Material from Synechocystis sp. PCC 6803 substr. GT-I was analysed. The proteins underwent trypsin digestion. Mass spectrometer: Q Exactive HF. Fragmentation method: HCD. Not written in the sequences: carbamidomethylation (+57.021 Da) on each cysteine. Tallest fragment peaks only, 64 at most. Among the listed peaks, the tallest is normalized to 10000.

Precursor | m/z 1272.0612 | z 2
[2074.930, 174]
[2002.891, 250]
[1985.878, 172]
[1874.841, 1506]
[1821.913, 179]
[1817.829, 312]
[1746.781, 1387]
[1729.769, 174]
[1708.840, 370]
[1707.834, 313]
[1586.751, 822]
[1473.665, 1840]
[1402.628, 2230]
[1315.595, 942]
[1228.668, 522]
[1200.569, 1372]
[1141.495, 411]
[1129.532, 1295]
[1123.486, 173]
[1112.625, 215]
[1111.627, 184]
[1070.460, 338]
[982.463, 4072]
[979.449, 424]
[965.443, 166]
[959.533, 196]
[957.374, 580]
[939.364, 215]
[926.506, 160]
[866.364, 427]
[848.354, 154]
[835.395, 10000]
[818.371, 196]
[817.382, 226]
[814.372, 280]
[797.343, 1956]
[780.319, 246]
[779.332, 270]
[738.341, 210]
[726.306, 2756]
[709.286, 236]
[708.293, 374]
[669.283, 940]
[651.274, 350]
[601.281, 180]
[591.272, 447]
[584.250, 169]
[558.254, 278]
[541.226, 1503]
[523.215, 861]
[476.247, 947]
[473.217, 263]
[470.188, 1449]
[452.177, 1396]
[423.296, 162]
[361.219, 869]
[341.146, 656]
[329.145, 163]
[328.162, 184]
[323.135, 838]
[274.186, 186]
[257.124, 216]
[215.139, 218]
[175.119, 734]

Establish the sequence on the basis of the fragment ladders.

Charge 2+ and m/z 1272.0612 put the neutral mass of the precursor at 2542.108 Da.

Beginning at water plus a proton (19.018), read the y ions from the C-terminus:
y1 175.119: +156.101 = R
y2 274.186: +99.067 = V
y3 361.219: +87.033 = S
y4 476.247: +115.028 = D
y5 591.272: +115.025 = D
y6 738.341: +147.069 = F
y7 835.395: +97.054 = P
y8 982.463: +147.068 = F
y9 1129.532: +147.069 = F
y10 1200.569: +71.037 = A
y11 1315.595: +115.026 = D
y12 1402.628: +87.033 = S
y13 1473.665: +71.037 = A
y14 1586.751: +113.086 = L/I
y15 1746.781: +160.030 = C(+57.02)
y16 1817.829: +71.048 = A
y17 1874.841: +57.012 = G
y18 2002.891: +128.050 = Q
From the last y ion up to MH+: 540.22 = residues left unassigned

b series, reading in from the N-terminus, initial value a proton (1.007):
b(n) 341.146: +340.139 = residues left unassigned
b(n) 470.188: +129.042 = E
b(n) 541.226: +71.038 = A
b(n) 669.283: +128.057 = Q
b(n) 726.306: +57.023 = G
b(n) 797.343: +71.037 = A
b(n) 957.374: +160.031 = C(+57.02)
b(n) 1070.460: +113.086 = L/I
b(n) 1141.495: +71.035 = A

Combined: <gap 340.139>EAQGACLASDAFFPFDDSVR. These steps give only the mass of each gap. L = Leu or Ile.

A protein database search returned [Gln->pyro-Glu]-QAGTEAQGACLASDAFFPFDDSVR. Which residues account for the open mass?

[Gln->pyro-Glu]-QAGT weighs 340.138, for the gap of 340.139.
Whole peptide: calculated 2542.107 Da, measured 2542.108.

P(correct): 0.99
Fragment assignments:
* 175.12 = y1
* 274.19 = y2
* 361.22 = y3
* 476.25 = y4
* 591.27 = y5
* 738.34 = y6
* 835.40 = y7
* 982.46 = y8
* 1129.53 = y9
* 1200.57 = y10
* 1315.60 = y11
* 1402.63 = y12
* 1473.67 = y13
* 1586.75 = y14
* 1746.78 = y15
* 1817.83 = y16
* 1874.84 = y17
* 2002.89 = y18
* 341.15 = b4
* 470.19 = b5
* 541.23 = b6
* 669.28 = b7
* 726.31 = b8
* 797.34 = b9
* 957.37 = b10
* 1070.46 = b11
* 1141.50 = b12
* 817.38 = y7-H2O
* 818.37 = y7-NH3
* 965.44 = y8-NH3
* 1985.88 = y18-NH3
* 323.14 = b4-H2O
* 452.18 = b5-H2O
* 523.22 = b6-H2O
* 651.27 = b7-H2O
* 708.29 = b8-H2O
* 709.29 = b8-NH3
* 779.33 = b9-H2O
* 780.32 = b9-NH3
* 939.36 = b10-H2O
* 1123.49 = b12-H2O
* 257.12 = int AQG
* 328.16 = int AQGA
* 329.15 = int EAQ